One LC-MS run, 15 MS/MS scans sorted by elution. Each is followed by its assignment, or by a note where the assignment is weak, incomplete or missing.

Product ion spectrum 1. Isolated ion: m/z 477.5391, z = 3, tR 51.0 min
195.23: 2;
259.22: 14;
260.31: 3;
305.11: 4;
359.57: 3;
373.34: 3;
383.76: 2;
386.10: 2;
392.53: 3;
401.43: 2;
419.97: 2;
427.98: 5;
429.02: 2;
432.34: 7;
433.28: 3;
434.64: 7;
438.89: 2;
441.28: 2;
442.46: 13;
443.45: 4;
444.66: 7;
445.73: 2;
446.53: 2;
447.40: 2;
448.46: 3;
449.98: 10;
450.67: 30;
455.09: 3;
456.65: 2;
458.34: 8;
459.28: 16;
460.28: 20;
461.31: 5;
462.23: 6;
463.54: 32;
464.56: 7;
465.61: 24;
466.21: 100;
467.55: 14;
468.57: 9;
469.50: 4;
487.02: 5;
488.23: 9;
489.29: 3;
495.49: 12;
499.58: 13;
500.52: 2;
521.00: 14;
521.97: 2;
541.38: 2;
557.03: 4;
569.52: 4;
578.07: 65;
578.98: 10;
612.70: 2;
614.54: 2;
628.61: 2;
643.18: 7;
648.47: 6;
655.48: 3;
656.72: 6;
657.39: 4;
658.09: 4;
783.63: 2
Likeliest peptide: EM(+15.99)NDAATFYT(-18.01)NR
Assignment confidence: low, 45%
Alternative assignments: EM(+15.99)NDAAT(-18.01)FYTNR (very low, 35%); EM(+15.99)ND(-18.01)AATFYTNR (very low, 5%); something unlisted (very low, 15%)
Positional isomers that this scan does not fully resolve.
Source protein: Adenylyl cyclase-associated protein 2 (CAP2, P40123)
Residues: 158-169
Fragment annotation (first sequence):
m/z 259.22: b_2-H2O or y_4-H2O++
m/z 463.54: y_8++
m/z 488.23: b_4-H2O
m/z 489.29: b_4-H2O M+1
m/z 521.00: y_9++
m/z 578.07: y_10++

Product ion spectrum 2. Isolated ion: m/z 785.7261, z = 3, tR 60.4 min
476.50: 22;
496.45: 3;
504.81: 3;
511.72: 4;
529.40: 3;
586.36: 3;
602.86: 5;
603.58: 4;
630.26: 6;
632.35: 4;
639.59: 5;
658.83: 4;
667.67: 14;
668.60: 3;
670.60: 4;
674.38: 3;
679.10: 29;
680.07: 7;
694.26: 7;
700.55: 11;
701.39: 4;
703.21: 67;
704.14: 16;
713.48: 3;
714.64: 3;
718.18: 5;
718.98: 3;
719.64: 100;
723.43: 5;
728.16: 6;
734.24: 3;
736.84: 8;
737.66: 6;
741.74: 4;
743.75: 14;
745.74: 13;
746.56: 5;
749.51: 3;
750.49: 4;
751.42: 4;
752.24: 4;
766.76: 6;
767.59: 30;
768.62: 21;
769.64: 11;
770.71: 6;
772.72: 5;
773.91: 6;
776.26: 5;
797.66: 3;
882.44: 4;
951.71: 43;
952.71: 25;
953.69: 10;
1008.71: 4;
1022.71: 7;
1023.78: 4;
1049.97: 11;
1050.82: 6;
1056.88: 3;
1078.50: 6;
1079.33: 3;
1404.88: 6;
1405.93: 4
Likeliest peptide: none found

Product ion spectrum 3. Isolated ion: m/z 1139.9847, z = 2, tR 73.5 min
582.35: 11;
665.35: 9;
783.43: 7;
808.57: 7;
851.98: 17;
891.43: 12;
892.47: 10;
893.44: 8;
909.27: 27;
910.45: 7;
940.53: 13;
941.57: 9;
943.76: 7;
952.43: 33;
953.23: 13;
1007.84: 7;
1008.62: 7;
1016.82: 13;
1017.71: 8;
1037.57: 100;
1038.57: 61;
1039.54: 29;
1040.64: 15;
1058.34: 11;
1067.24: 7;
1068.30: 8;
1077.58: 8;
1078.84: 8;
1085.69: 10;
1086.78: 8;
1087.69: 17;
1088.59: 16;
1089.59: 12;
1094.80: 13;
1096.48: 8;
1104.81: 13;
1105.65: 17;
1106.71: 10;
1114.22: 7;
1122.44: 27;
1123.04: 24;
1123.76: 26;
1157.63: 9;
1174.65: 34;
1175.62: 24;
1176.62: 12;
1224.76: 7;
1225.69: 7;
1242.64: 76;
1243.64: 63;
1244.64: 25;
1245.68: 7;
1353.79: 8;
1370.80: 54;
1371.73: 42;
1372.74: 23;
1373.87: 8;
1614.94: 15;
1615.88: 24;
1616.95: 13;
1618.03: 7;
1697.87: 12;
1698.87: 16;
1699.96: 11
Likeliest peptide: SC(+57.02)ESNSPFPVHPGTAEC(+71.04)C(+57.02)TK
Assignment confidence: low, 40%
Alternative assignments: something unlisted (low, 60%)
Fragment annotation:
m/z 582.35: y_4
m/z 665.35: b_6
m/z 891.43: b_8-H2O
m/z 940.53: y_8
m/z 941.57: y_8 M+1
m/z 1016.82: y_18++ or b_18++
m/z 1037.57: y_9
m/z 1038.57: y_9 M+1
m/z 1067.24: b_19++
m/z 1077.58: a_10
m/z 1087.69: b_10-H2O or y_19-H2O++
m/z 1105.65: b_10
m/z 1106.71: b_10 M+1
m/z 1157.63: y_10-NH3
m/z 1174.65: y_10
m/z 1175.62: y_10 M+1
m/z 1224.76: b_11-H2O
m/z 1242.64: b_11
m/z 1243.64: b_11 M+1
m/z 1353.79: y_12-NH3
m/z 1370.80: y_12
m/z 1371.73: y_12 M+1
m/z 1614.94: y_14
m/z 1697.87: b_16

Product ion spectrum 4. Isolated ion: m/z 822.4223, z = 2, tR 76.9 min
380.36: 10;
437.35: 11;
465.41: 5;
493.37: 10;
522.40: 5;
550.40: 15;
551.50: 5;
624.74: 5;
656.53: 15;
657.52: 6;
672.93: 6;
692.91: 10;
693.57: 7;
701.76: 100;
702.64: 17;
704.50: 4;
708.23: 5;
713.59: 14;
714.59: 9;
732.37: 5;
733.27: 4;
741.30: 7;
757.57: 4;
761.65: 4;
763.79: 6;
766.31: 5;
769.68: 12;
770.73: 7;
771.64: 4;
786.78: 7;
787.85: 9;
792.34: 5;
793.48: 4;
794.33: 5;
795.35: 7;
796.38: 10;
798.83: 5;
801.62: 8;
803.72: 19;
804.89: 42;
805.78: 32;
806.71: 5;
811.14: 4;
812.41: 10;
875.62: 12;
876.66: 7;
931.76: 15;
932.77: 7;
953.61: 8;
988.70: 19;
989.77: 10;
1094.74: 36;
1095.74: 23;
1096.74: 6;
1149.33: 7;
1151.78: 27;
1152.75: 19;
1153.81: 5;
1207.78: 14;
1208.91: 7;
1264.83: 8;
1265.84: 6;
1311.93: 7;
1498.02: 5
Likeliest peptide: LEHLYLNNNSIE(+57.02)K
Assignment confidence: low, 40%
Alternative assignments: LEH(+57.02)LYLNNNSIEK (very low, 20%); LE(+57.02)HLYLNNNSIEK (very low, 10%); something unlisted (very low, 30%)
Positional isomers that this scan does not fully resolve.
Fragment annotation (first sequence):
m/z 380.36: b_3
m/z 465.41: a_4
m/z 493.37: b_4
m/z 656.53: b_5
m/z 657.52: b_5 M+1
m/z 701.76: y_11++
m/z 761.65: y_6
m/z 769.68: b_6
m/z 770.73: b_6 M+1
m/z 875.62: y_7
m/z 876.66: y_7 M+1
m/z 988.70: y_8
m/z 989.77: y_8 M+1
m/z 1094.74: b_9-NH3
m/z 1095.74: b_9-NH3 M+1
m/z 1151.78: y_9
m/z 1152.75: y_9 M+1
m/z 1264.83: y_10
m/z 1265.84: y_10 M+1
m/z 1311.93: b_11
m/z 1498.02: b_12

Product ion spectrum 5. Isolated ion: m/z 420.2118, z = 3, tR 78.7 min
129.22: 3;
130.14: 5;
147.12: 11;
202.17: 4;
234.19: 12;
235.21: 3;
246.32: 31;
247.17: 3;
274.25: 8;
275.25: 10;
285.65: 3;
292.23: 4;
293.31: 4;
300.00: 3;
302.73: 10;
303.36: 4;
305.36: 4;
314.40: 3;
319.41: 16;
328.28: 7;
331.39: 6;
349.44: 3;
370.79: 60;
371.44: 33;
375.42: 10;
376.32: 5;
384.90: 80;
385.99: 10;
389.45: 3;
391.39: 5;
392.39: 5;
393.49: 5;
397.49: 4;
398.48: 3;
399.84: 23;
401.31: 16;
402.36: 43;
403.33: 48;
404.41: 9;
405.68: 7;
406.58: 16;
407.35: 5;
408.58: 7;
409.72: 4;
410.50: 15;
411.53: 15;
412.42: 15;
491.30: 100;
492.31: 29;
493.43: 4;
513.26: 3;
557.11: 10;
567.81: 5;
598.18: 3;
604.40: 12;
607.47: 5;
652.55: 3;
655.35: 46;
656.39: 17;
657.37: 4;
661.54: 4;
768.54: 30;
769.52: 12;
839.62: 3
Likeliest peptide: EFHT(-18.01)TGLAWSK
Assignment confidence: very low, 35%
Alternative assignments: EFHTT(-18.01)GLAWSK (very low, 35%); E(-18.01)FHTTGLAWSK (very low, 15%)
Positional isomers that this scan does not fully resolve.
Source protein: Adenylyl cyclase-associated protein 1 (CAP1, Q01518)
Residues: 199-209
Fragment annotation (first sequence):
m/z 130.14: y_1-NH3
m/z 147.12: y_1
m/z 234.19: y_2
m/z 246.32: y_4++
m/z 302.73: y_5++
m/z 319.41: b_6-H2O++
m/z 331.39: y_6++
m/z 384.90: b_7++
m/z 411.53: b_8-H2O++
m/z 491.30: y_4
m/z 492.31: y_4 M+1
m/z 513.26: b_9++
m/z 557.11: b_10++ or y_10-NH3++
m/z 604.40: y_5
m/z 655.35: b_6
m/z 656.39: b_6 M+1
m/z 661.54: y_6
m/z 768.54: b_7
m/z 769.52: b_7 M+1

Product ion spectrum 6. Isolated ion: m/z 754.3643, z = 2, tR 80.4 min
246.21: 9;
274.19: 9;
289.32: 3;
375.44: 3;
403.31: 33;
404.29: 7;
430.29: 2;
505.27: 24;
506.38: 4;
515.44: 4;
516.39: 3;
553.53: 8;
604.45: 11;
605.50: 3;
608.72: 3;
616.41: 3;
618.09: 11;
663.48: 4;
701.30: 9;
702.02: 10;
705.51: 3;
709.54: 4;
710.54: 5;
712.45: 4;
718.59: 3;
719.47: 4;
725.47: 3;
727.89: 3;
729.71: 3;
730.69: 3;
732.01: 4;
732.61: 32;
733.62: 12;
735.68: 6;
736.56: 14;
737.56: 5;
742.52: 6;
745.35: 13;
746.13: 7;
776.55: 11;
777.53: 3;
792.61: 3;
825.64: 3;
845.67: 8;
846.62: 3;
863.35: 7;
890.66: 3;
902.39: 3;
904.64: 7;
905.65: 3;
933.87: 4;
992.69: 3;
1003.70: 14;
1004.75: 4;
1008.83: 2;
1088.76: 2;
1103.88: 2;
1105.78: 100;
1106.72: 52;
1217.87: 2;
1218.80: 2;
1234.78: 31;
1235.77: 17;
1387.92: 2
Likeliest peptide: C(+71.04)VEPYIQVSENR
Assignment confidence: medium, 75%
Alternative assignments: something unlisted (very low, 25%)
Fragment annotation:
m/z 246.21: a_2
m/z 274.19: b_2
m/z 289.32: y_2
m/z 375.44: a_3
m/z 403.31: b_3
m/z 404.29: b_3 M+1
m/z 553.53: y_9++
m/z 604.45: y_5
m/z 605.50: y_5 M+1
m/z 618.09: y_10++
m/z 663.48: b_5
m/z 732.61: y_6
m/z 733.62: y_6 M+1
m/z 745.35: prec-H2O++
m/z 776.55: b_6
m/z 777.53: b_6 M+1
m/z 845.67: y_7
m/z 846.62: y_7 M+1
m/z 904.64: b_7
m/z 905.65: b_7 M+1
m/z 1003.70: b_8
m/z 1004.75: b_8 M+1
m/z 1008.83: y_8
m/z 1088.76: y_9-NH3
m/z 1105.78: y_9
m/z 1106.72: y_9 M+1
m/z 1234.78: y_10
m/z 1235.77: y_10 M+1

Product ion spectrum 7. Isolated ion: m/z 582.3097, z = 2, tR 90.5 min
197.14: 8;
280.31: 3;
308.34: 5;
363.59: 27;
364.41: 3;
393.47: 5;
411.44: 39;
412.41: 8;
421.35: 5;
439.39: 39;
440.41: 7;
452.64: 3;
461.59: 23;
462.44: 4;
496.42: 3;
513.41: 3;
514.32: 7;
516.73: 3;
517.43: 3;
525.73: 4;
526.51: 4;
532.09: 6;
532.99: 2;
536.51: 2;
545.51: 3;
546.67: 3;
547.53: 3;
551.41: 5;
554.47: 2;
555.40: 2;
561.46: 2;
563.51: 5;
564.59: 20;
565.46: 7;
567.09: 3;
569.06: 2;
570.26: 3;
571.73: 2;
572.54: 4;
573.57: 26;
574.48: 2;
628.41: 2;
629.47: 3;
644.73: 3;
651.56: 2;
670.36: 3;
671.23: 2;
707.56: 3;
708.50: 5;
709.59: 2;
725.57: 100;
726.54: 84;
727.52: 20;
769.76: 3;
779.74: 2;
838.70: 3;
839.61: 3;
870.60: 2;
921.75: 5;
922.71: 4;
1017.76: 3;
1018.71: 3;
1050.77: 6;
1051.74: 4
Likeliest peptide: IET(-18.01)IPNGYFK
Assignment confidence: fairly high, 85%
Alternative assignments: something unlisted (very low, 15%)
Cleavages seen: 9 of 9
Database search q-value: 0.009
Source protein: Prolargin (PRELP, P51888)
Residues: 254-263
Fragment annotation:
m/z 308.34: b_3-H2O
m/z 363.59: y_6++
m/z 411.44: a_4
m/z 421.35: b_4-H2O
m/z 439.39: b_4
m/z 461.59: y_8++
m/z 496.42: y_4-H2O
m/z 514.32: y_4
m/z 536.51: b_5
m/z 573.57: prec-H2O++
m/z 628.41: y_5
m/z 707.56: b_7
m/z 708.50: y_6-NH3
m/z 709.59: y_6-NH3 M+1
m/z 725.57: y_6
m/z 838.70: y_7
m/z 870.60: b_8
m/z 921.75: y_8
m/z 1017.76: b_9
m/z 1050.77: y_9
m/z 1051.74: y_9 M+1

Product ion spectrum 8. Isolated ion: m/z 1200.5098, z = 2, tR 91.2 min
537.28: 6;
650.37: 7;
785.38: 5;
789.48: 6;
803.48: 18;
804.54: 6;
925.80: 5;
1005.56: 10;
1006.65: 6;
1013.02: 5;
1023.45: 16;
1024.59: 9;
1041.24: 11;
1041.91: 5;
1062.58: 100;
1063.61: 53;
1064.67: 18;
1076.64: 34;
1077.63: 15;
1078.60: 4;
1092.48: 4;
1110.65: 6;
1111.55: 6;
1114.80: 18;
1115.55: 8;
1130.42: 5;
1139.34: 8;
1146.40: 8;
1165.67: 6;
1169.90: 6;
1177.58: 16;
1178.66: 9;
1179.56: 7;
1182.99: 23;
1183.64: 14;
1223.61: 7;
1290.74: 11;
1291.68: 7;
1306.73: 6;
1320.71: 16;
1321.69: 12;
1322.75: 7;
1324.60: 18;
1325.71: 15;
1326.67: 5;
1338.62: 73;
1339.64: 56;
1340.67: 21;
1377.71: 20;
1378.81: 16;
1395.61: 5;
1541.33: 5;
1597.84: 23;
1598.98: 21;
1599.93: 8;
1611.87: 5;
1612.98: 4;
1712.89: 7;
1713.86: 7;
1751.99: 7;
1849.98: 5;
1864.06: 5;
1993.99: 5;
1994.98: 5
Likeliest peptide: unassigned

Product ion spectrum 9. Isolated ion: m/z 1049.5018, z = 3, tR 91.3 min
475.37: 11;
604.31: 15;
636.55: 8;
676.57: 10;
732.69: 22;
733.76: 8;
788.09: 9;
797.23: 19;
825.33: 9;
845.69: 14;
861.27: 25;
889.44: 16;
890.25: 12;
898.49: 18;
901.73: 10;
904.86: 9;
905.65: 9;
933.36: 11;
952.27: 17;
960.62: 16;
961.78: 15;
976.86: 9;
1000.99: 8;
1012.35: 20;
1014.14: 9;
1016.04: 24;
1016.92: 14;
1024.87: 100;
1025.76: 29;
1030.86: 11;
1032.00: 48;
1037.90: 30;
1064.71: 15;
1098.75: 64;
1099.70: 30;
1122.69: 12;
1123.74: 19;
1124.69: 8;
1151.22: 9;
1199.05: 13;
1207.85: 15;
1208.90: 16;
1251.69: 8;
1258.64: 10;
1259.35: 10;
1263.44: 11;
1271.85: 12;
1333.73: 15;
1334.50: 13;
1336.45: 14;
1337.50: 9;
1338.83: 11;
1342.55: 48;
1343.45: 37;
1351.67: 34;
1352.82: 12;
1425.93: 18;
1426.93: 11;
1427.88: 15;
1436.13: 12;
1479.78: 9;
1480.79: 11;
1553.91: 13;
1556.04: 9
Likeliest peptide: FEGEPATHTQPGVQ(+0.98)LQSNTYDLQESNVR
Assignment confidence: low, 50%
Alternative assignments: FEGEPATHTQPGVQLQ(+0.98)SNTYDLQESNVR (very low, 20%); FEGEPATHTQPGVQLQSNTYDLQESNVR isolated at M+1 (very low, 5%); something unlisted (very low, 25%)
Fragment annotation (first sequence):
m/z 475.37: y_4
m/z 676.57: b_13++
m/z 732.69: y_6 or b_7
m/z 845.69: y_7
m/z 960.62: y_8
m/z 976.86: y_17++
m/z 1024.87: y_18++
m/z 1098.75: b_10
m/z 1099.70: b_10 M+1
m/z 1123.74: y_9
m/z 1124.69: y_9 M+1
m/z 1263.44: b_23-H2O++
m/z 1338.83: y_11
m/z 1342.55: y_24++
m/z 1351.67: b_13
m/z 1352.82: b_13 M+1
m/z 1425.93: y_12
m/z 1426.93: y_12 M+1
m/z 1436.13: y_26++
m/z 1480.79: b_14
m/z 1553.91: y_13

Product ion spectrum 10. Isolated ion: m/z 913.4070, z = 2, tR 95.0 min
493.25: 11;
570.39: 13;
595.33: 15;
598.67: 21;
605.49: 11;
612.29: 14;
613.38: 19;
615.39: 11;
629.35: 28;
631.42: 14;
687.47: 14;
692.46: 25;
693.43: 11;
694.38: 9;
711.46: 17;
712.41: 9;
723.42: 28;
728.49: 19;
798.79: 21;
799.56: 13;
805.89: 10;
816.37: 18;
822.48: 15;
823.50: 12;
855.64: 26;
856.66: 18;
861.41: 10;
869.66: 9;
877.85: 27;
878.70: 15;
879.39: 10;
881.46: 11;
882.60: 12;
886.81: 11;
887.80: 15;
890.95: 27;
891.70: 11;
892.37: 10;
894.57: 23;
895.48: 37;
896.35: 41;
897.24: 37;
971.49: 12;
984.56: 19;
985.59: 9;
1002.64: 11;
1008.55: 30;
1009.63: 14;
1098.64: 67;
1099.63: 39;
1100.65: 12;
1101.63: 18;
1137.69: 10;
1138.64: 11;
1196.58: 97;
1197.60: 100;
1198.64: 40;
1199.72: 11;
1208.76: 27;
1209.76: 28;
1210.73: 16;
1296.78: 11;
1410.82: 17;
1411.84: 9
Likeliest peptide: DNE(+57.02)NVVNEYSSELEK
Assignment confidence: low, 60%
Alternative assignments: D(+57.02)NENVVNEYSSELEK (very low, 10%); something unlisted (very low, 30%)
Positional isomers that this scan does not fully resolve.
Fragment annotation (first sequence):
m/z 605.49: y_5
m/z 612.29: b_5-NH3
m/z 629.35: b_5
m/z 692.46: y_6
m/z 693.43: y_6 M+1
m/z 711.46: b_6-NH3
m/z 712.41: b_6-NH3 M+1
m/z 728.49: b_6
m/z 855.64: y_7
m/z 856.66: y_7 M+1
m/z 971.49: b_8
m/z 984.56: y_8
m/z 985.59: y_8 M+1
m/z 1098.64: y_9
m/z 1099.63: y_9 M+1
m/z 1197.60: y_10
m/z 1198.64: y_10 M+1
m/z 1296.78: y_11
m/z 1410.82: y_12
m/z 1411.84: y_12 M+1

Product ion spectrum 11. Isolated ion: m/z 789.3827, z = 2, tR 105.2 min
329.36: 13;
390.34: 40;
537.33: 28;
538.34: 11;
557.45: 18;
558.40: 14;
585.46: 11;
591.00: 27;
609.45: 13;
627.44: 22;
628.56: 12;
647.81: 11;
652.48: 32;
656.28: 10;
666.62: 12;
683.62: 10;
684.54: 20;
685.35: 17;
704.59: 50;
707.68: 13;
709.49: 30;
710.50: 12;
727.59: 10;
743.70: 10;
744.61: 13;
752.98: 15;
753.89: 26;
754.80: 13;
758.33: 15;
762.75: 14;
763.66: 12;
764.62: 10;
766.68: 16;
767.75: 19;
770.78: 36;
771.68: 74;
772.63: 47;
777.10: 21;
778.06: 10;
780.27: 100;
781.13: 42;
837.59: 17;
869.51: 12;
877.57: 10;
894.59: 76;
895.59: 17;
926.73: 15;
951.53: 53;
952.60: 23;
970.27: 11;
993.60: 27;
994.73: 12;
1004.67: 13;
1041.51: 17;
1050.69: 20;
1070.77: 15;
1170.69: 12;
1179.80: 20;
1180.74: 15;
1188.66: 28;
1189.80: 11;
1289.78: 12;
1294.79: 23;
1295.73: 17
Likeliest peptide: GLIDE(+57.02)VNQDFTNR
Assignment confidence: low, 60%
Alternative assignments: GLID(+57.02)EVNQDFTNR (very low, 15%); something unlisted (very low, 25%)
Positional isomers that this scan does not fully resolve.
Fragment annotation (first sequence):
m/z 390.34: y_3
m/z 537.33: y_4
m/z 538.34: y_4 M+1
m/z 557.45: a_5
m/z 585.46: b_5
m/z 652.48: y_5
m/z 684.54: b_6
m/z 704.59: y_11++
m/z 780.27: prec-H2O++
m/z 894.59: y_7
m/z 895.59: y_7 M+1
m/z 926.73: b_8
m/z 993.60: y_8
m/z 994.73: y_8 M+1
m/z 1041.51: b_9
m/z 1170.69: b_10-H2O
m/z 1179.80: y_9
m/z 1180.74: y_9 M+1
m/z 1188.66: b_10
m/z 1189.80: b_10 M+1
m/z 1289.78: b_11
m/z 1294.79: y_10
m/z 1295.73: y_10 M+1

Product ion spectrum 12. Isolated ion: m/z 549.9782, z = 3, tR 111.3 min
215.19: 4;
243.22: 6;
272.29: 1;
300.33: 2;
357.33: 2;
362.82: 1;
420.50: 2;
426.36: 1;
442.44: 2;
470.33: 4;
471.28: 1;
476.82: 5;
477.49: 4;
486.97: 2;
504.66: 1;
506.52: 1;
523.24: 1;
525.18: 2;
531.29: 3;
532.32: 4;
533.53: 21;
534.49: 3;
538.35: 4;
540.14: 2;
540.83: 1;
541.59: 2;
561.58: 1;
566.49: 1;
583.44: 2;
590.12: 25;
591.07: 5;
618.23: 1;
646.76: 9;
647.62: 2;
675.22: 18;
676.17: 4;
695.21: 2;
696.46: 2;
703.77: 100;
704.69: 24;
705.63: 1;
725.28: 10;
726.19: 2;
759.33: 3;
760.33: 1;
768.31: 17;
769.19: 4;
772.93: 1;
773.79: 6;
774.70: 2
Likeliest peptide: LENLLLLDLQH(+57.02)NR
Assignment confidence: low, 40%
Alternative assignments: LENLLLLD(+57.02)LQHNR (very low, 30%); something unlisted (very low, 30%)
Positional isomers that this scan does not fully resolve.
Fragment annotation (first sequence):
m/z 215.19: a_2
m/z 243.22: b_2
m/z 357.33: b_3
m/z 420.50: y_6++
m/z 470.33: b_4
m/z 471.28: b_4 M+1
m/z 476.82: y_7++
m/z 533.53: y_8++
m/z 590.12: y_9++
m/z 646.76: y_10++
m/z 703.77: y_11++
m/z 768.31: y_12++

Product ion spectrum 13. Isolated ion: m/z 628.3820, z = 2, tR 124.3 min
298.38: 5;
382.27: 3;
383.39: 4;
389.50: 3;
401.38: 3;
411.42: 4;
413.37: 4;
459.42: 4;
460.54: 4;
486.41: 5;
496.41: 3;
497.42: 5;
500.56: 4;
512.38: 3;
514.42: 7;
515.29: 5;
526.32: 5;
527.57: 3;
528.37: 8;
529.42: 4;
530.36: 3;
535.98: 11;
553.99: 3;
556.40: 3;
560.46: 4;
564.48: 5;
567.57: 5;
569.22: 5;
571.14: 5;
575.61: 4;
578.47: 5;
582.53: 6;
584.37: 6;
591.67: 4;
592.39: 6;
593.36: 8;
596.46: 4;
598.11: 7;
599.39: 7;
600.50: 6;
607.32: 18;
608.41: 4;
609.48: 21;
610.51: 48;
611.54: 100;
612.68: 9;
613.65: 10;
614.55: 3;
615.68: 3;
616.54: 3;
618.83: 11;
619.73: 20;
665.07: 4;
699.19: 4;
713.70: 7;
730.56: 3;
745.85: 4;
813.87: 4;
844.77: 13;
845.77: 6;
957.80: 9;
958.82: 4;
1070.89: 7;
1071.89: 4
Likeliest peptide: IALLN(+0.98)VELELK
Assignment confidence: fairly high, 85%
Alternative assignments: IALLNVELELK isolated at M+1 (very low, 5%)
A deamidated peptide is hard to tell from a heavier isotope of the unmodified one.
Cleavages seen: 2 of 10
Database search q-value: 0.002
Source protein: T-complex protein 1 subunit eta (CCT7, Q99832)
Residues: 237-247
Fragment annotation (first sequence):
m/z 383.39: a_4
m/z 411.42: b_4
m/z 526.32: b_5
m/z 607.32: b_6-H2O
m/z 730.56: y_6

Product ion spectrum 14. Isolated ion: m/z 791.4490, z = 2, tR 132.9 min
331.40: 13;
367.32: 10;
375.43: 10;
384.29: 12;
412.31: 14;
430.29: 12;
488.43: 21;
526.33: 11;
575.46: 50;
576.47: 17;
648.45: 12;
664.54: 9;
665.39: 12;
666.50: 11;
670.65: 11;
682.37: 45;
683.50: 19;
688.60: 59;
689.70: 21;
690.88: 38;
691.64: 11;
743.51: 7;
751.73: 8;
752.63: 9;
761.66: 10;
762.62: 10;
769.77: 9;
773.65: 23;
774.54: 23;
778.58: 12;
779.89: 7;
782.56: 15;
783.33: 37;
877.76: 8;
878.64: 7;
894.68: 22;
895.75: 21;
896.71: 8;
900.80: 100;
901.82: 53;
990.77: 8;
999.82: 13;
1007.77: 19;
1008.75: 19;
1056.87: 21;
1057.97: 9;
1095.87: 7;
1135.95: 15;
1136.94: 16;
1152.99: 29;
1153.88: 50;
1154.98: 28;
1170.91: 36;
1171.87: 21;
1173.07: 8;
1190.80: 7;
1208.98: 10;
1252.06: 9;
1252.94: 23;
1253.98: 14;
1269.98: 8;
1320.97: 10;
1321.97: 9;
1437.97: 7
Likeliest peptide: SD(-18.01)QVNGVLVLSLLDK
Assignment confidence: low, 45%
Alternative assignments: S(-18.01)DQVNGVLVLSLLDK (very low, 35%); something unlisted (very low, 20%)
Positional isomers that this scan does not fully resolve.
Fragment annotation (first sequence):
m/z 375.43: y_3
m/z 384.29: a_4
m/z 412.31: b_4
m/z 488.43: y_4
m/z 526.33: b_5
m/z 575.46: y_5
m/z 576.47: y_5 M+1
m/z 664.54: b_7-H2O
m/z 665.39: b_7-NH3
m/z 670.65: y_6-H2O
m/z 682.37: b_7
m/z 683.50: b_7 M+1
m/z 688.60: y_6
m/z 689.70: y_6 M+1
m/z 778.58: b_8-NH3
m/z 782.56: prec-H2O++
m/z 877.76: b_9-NH3
m/z 894.68: b_9
m/z 900.80: y_8
m/z 901.82: y_8 M+1
m/z 990.77: b_10-NH3
m/z 999.82: y_9
m/z 1007.77: b_10
m/z 1056.87: y_10
m/z 1057.97: y_10 M+1
m/z 1153.88: y_11-NH3
m/z 1154.98: y_11-NH3 M+1
m/z 1170.91: y_11
m/z 1171.87: y_11 M+1
m/z 1190.80: b_12-NH3
m/z 1252.94: y_12-NH3
m/z 1253.98: y_12-NH3 M+1
m/z 1269.98: y_12
m/z 1320.97: b_13
m/z 1321.97: b_13 M+1

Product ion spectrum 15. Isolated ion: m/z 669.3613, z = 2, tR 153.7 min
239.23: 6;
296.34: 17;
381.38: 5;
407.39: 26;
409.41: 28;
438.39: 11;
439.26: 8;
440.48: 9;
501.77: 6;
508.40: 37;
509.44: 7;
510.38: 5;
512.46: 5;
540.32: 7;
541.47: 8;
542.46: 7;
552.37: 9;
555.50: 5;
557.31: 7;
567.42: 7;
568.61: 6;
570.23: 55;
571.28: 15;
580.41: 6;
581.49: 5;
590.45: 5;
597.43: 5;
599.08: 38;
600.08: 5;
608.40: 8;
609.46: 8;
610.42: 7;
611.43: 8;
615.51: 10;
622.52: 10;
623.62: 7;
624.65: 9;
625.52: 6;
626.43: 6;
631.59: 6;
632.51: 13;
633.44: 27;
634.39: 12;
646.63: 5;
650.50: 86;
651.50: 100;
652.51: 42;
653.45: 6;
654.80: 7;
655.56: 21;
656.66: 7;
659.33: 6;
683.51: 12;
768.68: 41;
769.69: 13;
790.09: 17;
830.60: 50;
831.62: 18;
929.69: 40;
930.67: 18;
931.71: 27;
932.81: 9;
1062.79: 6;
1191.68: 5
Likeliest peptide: (+27.99)-LPGLVFLYMEK
Assignment confidence: fairly high, 90%
Cleavages seen: 10 of 10
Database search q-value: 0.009
Source protein: Prolargin (PRELP, P51888)
Residues: 149-159
Fragment annotation:
m/z 239.23: b_2
m/z 296.34: b_3
m/z 381.38: a_4
m/z 407.39: y_3
m/z 409.41: b_4
m/z 508.40: b_5
m/z 509.44: b_5 M+1
m/z 541.47: y_9-H2O++
m/z 552.37: y_4-H2O
m/z 570.23: y_4
m/z 571.28: y_4 M+1
m/z 599.08: y_10++
m/z 655.56: b_6
m/z 656.66: b_6 M+1
m/z 683.51: y_5
m/z 768.68: b_7
m/z 769.69: b_7 M+1
m/z 830.60: y_6
m/z 831.62: y_6 M+1
m/z 929.69: y_7
m/z 930.67: y_7 M+1
m/z 931.71: b_8
m/z 932.81: b_8 M+1
m/z 1062.79: b_9
m/z 1191.68: b_10

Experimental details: The sample analysed here came from Homo sapiens. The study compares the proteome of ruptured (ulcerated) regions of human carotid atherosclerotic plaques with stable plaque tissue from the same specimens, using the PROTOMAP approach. Recorded for this sample: material: carotid atherosclerotic plaque tissue; clinical group: carotid atherosclerosis; method: SDS-PAGE in-gel tryptic digest, label-free LC-MS/MS; fraction: gel band 10. Digestion protease: trypsin. MS2 fragmentation method: CID. Expect fragment mass errors of up to 0.5 m/z.